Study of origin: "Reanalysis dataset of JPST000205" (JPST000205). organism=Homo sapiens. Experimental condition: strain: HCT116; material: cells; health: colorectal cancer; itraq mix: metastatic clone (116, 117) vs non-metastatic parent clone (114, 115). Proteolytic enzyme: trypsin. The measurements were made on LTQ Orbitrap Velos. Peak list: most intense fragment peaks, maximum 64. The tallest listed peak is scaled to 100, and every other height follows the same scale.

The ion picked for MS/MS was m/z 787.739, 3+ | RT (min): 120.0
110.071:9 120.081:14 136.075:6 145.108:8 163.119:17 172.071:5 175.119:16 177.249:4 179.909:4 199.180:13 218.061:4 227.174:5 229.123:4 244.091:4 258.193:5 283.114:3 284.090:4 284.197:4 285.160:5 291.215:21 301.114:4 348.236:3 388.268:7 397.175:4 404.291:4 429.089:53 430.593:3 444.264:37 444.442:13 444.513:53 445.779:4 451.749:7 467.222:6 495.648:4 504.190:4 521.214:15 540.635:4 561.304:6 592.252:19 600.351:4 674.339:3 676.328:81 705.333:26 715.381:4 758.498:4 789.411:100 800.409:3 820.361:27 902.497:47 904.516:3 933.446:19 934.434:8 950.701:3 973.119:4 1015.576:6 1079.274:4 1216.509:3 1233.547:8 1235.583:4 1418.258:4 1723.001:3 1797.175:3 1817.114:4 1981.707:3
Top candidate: [iTRAQ4plex]-VTSEDLILIGNELDLAC[Carbamidomethyl]GER, probability 99%
Modified residues: an iTRAQ 4-plex tag on the N-terminus and carbamidomethylation on C17; Elemental formula: C97[13C]3H169N26[15N]O36S; Taxon: Homo sapiens; Order not fixed by the main ion series: V1-E4, G10-E12, C17-E19
Assignments: cleaved tag at 145.108 | internal GN at 172.071 | y1+ at 175.119 | internal LI-CO at 199.180 | internal C[Carbamidomethyl]G at 218.061 | internal LI at 227.174 | internal NE at 244.091 | internal LIG at 284.197 | internal GNE at 301.114 | y8++ at 467.222 | y4-NH3+ at 504.190 | y4+ at 521.214 | b4+ at 561.304 | y5+ at 592.252 | b5+ at 676.328 | y6+ at 705.333 | b6+ at 789.411 | y7+ at 820.361 | b7+ at 902.497 | y8+ at 933.446 | b8+ at 1015.576 | y11+ at 1233.547